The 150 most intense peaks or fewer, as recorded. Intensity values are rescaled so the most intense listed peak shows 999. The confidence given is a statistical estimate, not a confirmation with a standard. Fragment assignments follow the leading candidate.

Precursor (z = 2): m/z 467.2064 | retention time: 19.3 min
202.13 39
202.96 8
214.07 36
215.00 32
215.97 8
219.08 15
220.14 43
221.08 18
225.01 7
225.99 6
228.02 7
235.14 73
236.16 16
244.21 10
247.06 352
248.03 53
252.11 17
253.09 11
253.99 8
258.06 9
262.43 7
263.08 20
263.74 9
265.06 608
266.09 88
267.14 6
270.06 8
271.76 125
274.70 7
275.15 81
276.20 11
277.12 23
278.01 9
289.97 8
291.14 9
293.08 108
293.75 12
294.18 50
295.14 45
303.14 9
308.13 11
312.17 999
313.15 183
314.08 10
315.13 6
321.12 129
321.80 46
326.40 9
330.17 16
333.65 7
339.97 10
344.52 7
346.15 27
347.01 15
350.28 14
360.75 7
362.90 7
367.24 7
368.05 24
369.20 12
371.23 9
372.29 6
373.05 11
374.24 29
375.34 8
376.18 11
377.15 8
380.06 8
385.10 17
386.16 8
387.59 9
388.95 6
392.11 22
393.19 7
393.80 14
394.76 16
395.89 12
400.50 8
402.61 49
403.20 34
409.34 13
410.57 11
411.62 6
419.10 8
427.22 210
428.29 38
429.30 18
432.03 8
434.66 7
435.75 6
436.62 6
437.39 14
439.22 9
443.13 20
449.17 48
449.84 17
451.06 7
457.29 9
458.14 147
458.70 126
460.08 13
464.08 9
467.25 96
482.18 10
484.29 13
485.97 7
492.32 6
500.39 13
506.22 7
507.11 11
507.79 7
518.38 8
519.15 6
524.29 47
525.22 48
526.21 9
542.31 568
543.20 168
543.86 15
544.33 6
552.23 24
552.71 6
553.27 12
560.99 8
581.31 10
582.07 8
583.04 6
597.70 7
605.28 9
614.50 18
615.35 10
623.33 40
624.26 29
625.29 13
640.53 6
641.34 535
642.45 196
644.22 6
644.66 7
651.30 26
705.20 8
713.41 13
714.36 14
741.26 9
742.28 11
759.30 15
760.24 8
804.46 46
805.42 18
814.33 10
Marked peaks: {"265.06": "a2", "271.76": "y4(2+)", "275.15": "b2-H2O", "293.08": "b2", "312.17": "y2", "321.12": "y5(2+)", "374.24": "b3-H2O", "375.34": "b3-H2O+i", "392.11": "b3", "393.19": "b3+i", "427.22": "y3", "428.29": "y3+i", "458.14": "precursor-H2O(2+)", "524.29": "y4-H2O", "525.22": "y4-NH3", "526.21": "y4-NH3+i", "542.31": "y4", "543.20": "y4+i", "623.33": "y5-H2O", "641.34": "y5", "642.45": "y5+i", "804.46": "y6", "805.42": "y6+i"}
Ranked matches:
1. EYVDDHR, 99%
Mods: none | Chemical formula: C39H56N12O15 | Calculated monoisotopic mass: 932.3988 Da | Mass error: -0.6 ppm | Backbone bonds with an ion: 5 of 6 | Observed mass: 932.398 Da | Termini: one end was not made by the enzyme

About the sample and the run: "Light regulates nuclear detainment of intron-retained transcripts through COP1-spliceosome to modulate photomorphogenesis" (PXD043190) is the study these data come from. Origin (species): Arabidopsis thaliana. The sample: genotype: DCS6 overexpression (YFP tag); treatment: immunoprecipitation bait DCS6 (YFP tag). Enzymatic digestion was performed using trypsin. Instrument = Orbitrap Fusion; fragmentation = HCD. Low-resolution MS/MS; allow 0.5 m/z on fragment masses.